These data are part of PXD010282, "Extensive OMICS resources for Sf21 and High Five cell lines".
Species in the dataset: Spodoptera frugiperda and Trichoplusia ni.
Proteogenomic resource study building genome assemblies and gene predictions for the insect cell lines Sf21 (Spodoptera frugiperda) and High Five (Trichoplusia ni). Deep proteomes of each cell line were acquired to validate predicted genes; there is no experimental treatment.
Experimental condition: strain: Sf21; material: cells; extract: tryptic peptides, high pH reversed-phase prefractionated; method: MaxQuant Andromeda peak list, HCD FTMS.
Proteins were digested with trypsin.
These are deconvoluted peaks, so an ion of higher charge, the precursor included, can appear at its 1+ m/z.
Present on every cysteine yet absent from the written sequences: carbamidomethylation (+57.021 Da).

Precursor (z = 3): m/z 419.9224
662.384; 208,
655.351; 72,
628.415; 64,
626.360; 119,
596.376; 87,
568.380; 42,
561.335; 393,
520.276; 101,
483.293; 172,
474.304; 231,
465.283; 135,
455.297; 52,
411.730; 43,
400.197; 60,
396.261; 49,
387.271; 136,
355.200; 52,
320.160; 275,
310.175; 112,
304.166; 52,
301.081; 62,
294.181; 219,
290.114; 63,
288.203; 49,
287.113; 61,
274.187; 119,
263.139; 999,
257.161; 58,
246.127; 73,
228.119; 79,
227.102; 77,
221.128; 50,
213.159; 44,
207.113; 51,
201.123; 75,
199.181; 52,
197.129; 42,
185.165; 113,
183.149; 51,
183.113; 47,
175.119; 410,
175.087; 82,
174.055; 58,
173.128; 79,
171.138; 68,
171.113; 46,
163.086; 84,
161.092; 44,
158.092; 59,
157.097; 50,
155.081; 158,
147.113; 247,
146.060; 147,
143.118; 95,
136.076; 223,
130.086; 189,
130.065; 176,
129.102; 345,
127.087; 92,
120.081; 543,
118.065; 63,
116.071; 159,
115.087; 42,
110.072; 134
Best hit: KGPLSITSSLVR
Confidence: almost certain, 99%
Other candidates: -
Molecular formula: C55H100N16O17 | Explained intensity: 26% | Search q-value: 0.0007
Peak assignments: 175.119 (y(1) +R); 274.187 (y(2) +V); 387.271 (y(3) +L); 474.304 (y(4) +S); 561.335 (y(5) +S); 662.384 (y(6) +T); 396.261 (b(4)); 483.293 (b(5) +S); 596.376 (b(6) +I); 158.092 (y(1)-NH3); 257.161 (y(2)-NH3); 465.283 (b(5)-H2O); 455.297 (a(5)); 568.380 (a(6)); 355.200 (internal GPLS)